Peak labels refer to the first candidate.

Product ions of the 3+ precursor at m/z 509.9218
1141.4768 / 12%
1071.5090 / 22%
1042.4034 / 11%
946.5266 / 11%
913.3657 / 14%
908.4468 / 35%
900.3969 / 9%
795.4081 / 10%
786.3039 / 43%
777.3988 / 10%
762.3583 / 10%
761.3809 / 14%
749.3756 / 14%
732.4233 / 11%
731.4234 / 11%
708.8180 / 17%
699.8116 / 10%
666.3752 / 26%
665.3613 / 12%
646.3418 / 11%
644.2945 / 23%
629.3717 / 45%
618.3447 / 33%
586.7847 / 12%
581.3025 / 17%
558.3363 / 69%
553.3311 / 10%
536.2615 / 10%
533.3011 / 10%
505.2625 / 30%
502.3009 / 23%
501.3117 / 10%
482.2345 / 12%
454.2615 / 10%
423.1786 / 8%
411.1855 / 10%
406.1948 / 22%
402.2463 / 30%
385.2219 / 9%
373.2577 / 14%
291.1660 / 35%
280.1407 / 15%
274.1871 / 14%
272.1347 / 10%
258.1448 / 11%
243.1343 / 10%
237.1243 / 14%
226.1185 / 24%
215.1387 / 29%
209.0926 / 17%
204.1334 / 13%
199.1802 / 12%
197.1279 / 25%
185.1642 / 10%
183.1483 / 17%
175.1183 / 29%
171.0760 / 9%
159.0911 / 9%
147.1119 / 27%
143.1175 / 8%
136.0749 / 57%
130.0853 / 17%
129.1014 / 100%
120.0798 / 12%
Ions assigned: y1 175.1183, y2-NH3 272.1347, b3 280.1407, y3-NH3 385.2219, y3 402.2463, b4 411.1855, y4 501.3117, y5 558.3363, y6 629.3717, b8 786.3039
Top candidate: AAHMC[Carbamidomethyl]SAGLAGVINR (secure, 99%)
PTMs: carbamidomethylation on C5
Chemical formula: C62H106N22O19S2
Precursor error: -0.7 ppm
Explained intensity: 22%
Bond coverage: 8 of 14
Source protein: Hexokinase-4 (Gck, P52792)
Species: Mus musculus
Neutral mass: 1526.744 Da
Order not fixed by the main ion series: A1-H3, C5-G8, I13-N14
Apparently also in the isolation window: DKPLKDVIIVDSGK [z=3] - y1 147.1119, y2 204.1334, y3 291.1660, y4 406.1948, y5 505.2625, y6 618.3447

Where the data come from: The sample was prepared from Mus musculus. The study asks how amino acids regulate ammonia removal and shows that SIRT4 removes lysine carbamylation from ornithine transcarbamylase (OTC K307) to inactivate it. These two runs are carbamyl-lysine-enriched peptide analyses of mouse liver, used to screen for carbamylated proteins. Sample details: material: liver; extract: carbamyl-lysine peptide immunoenrichment. The peptides come from proteins digested with trypsin. Spectra were recorded on Orbitrap Fusion Lumos using HCD fragmentation.